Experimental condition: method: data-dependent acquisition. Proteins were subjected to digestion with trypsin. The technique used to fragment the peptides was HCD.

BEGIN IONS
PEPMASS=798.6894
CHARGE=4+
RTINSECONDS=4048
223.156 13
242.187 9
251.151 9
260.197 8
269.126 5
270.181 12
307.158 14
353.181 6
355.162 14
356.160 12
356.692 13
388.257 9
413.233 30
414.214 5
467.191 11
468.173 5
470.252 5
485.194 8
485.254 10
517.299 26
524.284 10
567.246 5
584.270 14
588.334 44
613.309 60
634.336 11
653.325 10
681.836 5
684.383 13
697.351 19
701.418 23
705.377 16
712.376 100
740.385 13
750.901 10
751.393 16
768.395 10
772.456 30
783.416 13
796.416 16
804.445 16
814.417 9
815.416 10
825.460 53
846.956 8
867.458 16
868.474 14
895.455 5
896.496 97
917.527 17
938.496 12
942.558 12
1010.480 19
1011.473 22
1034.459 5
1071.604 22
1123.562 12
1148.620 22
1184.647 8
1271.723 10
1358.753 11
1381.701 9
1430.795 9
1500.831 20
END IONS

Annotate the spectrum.
260.197: y2, 388.257: y3, 517.299: y4, 588.334: y5, 701.418: y6, 772.456: y7, 942.558: y8, 1071.604: y9, 1271.723: y11, 1358.753: y12, 1500.831: y14, 1148.620: y22^2, 251.151: b2, 414.214: b3, 485.254: b4, 613.309: b5, 307.158: b5^2, 712.376: b6, 356.692: b6^2, 825.460: b7, 413.233: b7^2, 896.496: b8, 740.385: b14^2, 242.187: y2-H2O, 684.383: y6-NH3, 681.836: b13-H2O^2, 223.156: a2, 269.126: int(PNG), 584.270: int(PNGSEV)

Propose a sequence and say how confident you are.
HIYAQVIAPNGSEVLVAASTVEK[Acetyl]AIAEQLK
Estimated probability: 90%